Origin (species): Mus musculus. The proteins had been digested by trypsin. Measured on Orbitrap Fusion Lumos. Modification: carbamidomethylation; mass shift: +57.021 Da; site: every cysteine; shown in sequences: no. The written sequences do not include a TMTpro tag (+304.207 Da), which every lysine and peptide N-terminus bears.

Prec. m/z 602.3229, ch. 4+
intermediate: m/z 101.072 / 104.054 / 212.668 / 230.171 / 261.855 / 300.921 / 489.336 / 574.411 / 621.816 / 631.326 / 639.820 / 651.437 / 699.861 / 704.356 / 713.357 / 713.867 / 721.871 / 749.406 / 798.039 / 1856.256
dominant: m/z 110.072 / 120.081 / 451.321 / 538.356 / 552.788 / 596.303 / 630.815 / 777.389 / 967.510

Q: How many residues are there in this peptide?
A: The peptide has 16 residues.

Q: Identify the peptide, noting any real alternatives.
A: SIEDFAHSSFQMALSK
Probability correct: 0.99

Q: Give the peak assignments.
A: 101.072 = immonium Q, 104.054 = immonium M, 110.072 = immonium H, 120.081 = immonium F, 451.321 = y1, 538.356 = y2, 552.788 = b7^2, 596.303 = b8^2, 630.815 = b9-H2O^2, 639.820 = b9^2, 651.437 = y3, 704.356 = b10-H2O^2, 713.357 = b10^2, 749.406 = b4, 777.389 = b11^2, 967.510 = b6

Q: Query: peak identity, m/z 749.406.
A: Identity of m/z 749.406: b4 - the first 4 residues (SIED), charge 1+.

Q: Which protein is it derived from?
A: Isocitrate dehydrogenase [NADP] cytoplasmic (Idh1, O88844), residues 188 to 203.

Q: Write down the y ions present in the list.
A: y1, y2 and y3.

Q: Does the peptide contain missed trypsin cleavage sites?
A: Missed cleavages: none.